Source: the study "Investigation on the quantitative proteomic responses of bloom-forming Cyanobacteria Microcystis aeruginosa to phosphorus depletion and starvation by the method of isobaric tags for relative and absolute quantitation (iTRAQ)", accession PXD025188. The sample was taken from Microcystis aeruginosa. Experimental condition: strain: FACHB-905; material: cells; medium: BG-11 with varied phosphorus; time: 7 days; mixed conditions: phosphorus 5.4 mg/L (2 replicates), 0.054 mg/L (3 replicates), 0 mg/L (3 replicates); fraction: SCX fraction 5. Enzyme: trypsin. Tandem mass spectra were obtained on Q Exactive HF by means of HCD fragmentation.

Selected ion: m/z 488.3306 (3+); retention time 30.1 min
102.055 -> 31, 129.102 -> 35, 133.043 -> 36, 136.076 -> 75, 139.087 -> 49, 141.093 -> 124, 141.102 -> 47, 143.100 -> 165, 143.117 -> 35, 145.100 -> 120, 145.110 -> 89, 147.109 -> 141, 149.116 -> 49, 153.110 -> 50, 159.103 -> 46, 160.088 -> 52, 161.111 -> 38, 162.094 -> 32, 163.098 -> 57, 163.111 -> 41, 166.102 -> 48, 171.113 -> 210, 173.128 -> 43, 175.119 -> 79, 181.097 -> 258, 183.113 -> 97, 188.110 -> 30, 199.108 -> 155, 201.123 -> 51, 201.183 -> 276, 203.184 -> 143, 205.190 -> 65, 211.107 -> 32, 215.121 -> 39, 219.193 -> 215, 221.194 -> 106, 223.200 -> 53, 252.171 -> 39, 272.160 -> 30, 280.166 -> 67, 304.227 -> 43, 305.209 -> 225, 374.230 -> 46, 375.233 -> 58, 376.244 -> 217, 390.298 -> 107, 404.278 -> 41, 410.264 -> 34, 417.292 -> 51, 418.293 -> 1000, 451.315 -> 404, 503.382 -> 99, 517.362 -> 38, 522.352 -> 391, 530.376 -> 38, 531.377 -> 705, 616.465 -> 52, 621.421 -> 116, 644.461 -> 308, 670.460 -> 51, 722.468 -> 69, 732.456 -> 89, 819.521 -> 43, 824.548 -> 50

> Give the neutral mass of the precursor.
(m/z − 1.00728) × 3 = 1461.970 Da.

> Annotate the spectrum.
- 143.12: internal VA-CO
- 171.11: internal VA
- 173.13: internal TV-CO
- 181.10: internal PT-H2O
- 183.11: internal TV-H2O
- 199.11: internal PT
- 201.12: internal TV
- 272.16: internal TVA
- 305.21: cleaved tag
- 390.30: a(1)+
- 410.26: y(5)++
- 418.29: b(1)+
- 451.32: y(1)+
- 503.38: a(2)+
- 522.35: y(2)+
- 531.38: b(2)+
- 616.47: a(3)+
- 621.42: y(3)+
- 644.46: b(3)+
- 722.47: y(4)+
- 819.52: y(5)+
- 824.55: b(5)-H2O+

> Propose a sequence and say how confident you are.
{"(itraq8)-LLLPTVAK(itraq8)": "99%"}

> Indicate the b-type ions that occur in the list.
b1, b2 and b3.